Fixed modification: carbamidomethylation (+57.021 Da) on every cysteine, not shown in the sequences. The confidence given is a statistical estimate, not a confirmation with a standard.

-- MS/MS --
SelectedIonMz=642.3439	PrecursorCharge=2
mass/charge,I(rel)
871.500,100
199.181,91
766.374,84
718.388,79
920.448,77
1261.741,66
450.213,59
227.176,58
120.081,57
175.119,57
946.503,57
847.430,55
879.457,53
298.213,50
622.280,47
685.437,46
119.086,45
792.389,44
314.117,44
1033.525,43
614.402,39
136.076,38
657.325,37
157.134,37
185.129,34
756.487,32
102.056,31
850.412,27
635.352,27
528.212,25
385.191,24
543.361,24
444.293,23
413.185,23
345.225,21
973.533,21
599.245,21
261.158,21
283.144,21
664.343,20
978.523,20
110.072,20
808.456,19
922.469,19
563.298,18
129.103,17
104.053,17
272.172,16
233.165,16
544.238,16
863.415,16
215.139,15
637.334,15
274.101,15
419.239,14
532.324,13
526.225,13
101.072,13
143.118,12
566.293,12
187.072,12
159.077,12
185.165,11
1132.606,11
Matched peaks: 175.119 (y1), 345.225 (y3), 444.293 (y4), 543.361 (y5), 614.402 (y6), 685.437 (y7), 871.500 (y9), 314.117 (b3), 413.185 (b4), 528.212 (b5), 599.245 (b6), 385.191 (a4), 101.072 (imm. Q), 104.053 (imm. M)
Candidate sequences:
1. [-17.0265]-QAMVDAAAVVGLR	confident, 99%
Theoretical neutral mass: 1282.6704 Da
Matched intensity: 22%
Taxon: Trypanosoma brucei
Measured neutral mass: 1282.673 Da
Residues whose order the peaks leave open: Q1-M3, G11-L12

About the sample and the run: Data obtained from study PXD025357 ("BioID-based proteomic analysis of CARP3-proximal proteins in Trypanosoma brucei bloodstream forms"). This one is from Trypanosoma brucei. Conditions of this sample: material: cells; time: bloodstream form. Digestion of the proteins employed trypsin. The spectra were recorded on Q Exactive. Fragment m/z values are singly charged equivalents where a charge could be assigned, and as recorded otherwise.